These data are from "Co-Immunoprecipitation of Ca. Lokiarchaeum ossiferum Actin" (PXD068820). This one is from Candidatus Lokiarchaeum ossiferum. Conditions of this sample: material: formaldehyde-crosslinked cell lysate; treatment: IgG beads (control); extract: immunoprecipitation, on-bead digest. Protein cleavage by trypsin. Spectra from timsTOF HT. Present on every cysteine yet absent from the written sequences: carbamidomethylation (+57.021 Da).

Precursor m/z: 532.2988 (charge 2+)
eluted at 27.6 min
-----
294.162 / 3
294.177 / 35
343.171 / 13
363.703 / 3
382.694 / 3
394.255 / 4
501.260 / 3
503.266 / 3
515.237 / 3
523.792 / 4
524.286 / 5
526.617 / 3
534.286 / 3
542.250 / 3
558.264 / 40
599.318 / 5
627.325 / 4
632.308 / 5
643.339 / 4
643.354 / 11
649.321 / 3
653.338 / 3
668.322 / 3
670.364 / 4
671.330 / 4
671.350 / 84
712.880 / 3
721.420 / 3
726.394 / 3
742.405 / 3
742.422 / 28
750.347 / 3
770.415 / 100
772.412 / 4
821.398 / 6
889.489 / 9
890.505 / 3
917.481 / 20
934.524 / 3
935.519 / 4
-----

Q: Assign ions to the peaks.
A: 294.177 -> y2, 721.420 -> y6, 343.171 -> b3, 558.264 -> b5, 671.350 -> b6, 770.415 -> b7, 917.481 -> b8, 889.489 -> y8-H2O, 653.338 -> b6-H2O, 643.354 -> a6, 742.422 -> a7, 523.792 -> parent-NH3²⁺

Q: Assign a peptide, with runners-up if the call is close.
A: RADNTLVFK, high